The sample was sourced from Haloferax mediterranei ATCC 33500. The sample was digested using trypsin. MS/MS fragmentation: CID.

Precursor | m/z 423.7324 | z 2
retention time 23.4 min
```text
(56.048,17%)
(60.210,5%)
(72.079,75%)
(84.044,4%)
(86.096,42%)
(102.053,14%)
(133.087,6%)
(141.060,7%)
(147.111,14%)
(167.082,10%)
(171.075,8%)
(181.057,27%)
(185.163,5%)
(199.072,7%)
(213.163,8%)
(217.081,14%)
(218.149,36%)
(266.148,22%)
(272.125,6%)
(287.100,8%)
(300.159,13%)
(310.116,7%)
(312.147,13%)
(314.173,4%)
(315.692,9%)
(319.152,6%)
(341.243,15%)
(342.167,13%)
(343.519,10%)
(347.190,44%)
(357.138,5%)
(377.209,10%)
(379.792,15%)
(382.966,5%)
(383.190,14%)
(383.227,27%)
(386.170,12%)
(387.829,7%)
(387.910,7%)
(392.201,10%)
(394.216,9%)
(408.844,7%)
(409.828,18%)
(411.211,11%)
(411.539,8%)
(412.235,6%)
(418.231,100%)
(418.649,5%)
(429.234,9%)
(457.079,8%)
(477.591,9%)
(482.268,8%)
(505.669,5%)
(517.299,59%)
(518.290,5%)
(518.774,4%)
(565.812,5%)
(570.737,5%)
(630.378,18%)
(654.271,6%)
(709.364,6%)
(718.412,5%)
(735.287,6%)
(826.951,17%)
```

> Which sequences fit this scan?
  ESLVAEAK (99%)

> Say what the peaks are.
mz,ion
72.079,Imm-V
84.044,Imm-E-H2O
86.096,Imm-L/I
102.053,a1
147.111,y1
199.072,b2-H2O
217.081,b2
218.149,y2
272.125,AEA internal
315.692,y6 2+
347.190,y3
418.231,y4
429.234,b4
482.268,b5-H2O
517.299,y5
630.378,y6

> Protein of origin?
Copper-containing nitrite reductase (sufI, I3R1X4), residues 259 to 266.

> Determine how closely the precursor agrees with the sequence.
By calculation the m/z is 423.7320, which means an error of +0.9 ppm.